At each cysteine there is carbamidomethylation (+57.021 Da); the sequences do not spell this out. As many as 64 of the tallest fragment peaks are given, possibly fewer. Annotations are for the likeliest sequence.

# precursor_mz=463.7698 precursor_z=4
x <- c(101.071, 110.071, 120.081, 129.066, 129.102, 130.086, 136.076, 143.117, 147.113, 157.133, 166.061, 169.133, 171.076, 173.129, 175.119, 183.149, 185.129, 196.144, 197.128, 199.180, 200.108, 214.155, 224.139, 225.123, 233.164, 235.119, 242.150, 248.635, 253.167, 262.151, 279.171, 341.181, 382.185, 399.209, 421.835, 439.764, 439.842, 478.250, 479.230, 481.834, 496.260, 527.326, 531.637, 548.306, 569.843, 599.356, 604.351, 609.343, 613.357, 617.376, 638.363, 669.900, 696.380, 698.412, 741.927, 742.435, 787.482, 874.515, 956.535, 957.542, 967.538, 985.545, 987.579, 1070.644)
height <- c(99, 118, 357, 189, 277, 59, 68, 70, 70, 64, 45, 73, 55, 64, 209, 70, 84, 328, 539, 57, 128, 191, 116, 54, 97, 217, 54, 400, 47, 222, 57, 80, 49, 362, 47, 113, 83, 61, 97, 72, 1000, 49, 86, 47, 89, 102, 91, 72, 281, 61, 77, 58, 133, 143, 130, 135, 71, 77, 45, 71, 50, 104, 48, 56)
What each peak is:
175.119 y1
262.151 y2
399.209 y3
200.108 y3++
496.260 y4
248.635 y4++
609.343 y5
696.380 y6
956.535 y8
613.357 y10++
669.900 y11++
698.412 y12++
741.927 y13++
242.150 b2
382.185 y3-NH3
478.250 y4-H2O
479.230 y4-NH3
548.306 y9-NH3++
604.351 y10-H2O++
224.139 b2-H2O
225.123 b2-NH3
439.764 b8-H2O++
569.843 b10-H2O++
101.071 a1
214.155 a2
235.119 int PH
110.071 immonium H
120.081 immonium F
742.435 y13++ isotope
Proposed sequence: QIQSGILRLFSLPHSR
Reliability: 0.99
Not ruled out: nothing close
Monoisotopic mass: 1851.0479 Da
Precursor error: +1.2 ppm
Bonds covered: 12 of 15
Observed mass: 1851.050 Da

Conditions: Conditions of this sample: run type: standard. Fragmentation = HCD. No biological sample was used; the peptides were synthesised.